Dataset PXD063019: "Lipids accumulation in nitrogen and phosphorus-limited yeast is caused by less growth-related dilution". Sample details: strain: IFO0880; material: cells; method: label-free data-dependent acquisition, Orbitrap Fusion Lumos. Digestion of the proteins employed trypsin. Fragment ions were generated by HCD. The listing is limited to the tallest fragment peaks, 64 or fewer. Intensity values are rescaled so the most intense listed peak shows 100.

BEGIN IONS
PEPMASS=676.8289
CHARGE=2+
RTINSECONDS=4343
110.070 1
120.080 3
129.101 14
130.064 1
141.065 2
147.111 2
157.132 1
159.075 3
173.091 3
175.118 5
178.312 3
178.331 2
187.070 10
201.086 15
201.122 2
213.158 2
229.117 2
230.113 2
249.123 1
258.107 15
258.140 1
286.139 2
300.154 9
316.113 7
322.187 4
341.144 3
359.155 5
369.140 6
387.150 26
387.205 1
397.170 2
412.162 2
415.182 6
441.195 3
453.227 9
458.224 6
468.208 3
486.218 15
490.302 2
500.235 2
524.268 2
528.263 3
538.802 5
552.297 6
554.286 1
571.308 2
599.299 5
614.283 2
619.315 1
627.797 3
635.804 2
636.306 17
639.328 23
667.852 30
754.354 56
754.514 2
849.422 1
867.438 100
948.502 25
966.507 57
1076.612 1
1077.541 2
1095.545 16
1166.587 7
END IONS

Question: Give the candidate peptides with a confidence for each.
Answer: {"ADAEVLDSVMFR": "secure, 99%"}

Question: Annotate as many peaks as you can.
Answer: imm. F = 120.080; a2 = 159.075; internal-AE-CO = 173.091; y1 = 175.118; b2 = 187.070; internal-AE = 201.086; internal-EV-CO = 201.122; internal-VL = 213.158; internal-EV = 229.117; a3 = 230.113; b3 = 258.107; internal-AEV = 300.154; internal-DAE = 316.113; y2 = 322.187; a4 = 359.155; b4-H2O = 369.140; b4 = 387.150; internal-DAEV = 415.182; y3 = 453.227; a5 = 458.224; b5-H2O = 468.208; b5 = 486.218; y4 = 552.297; a6 = 571.308; b6 = 599.299; y5 = 639.328; y6 = 754.354; y7-H2O = 849.422; y7 = 867.438; y8-H2O = 948.502; y8 = 966.507; y9-H2O = 1077.541; y9 = 1095.545; y10 = 1166.587

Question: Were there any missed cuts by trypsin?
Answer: Zero.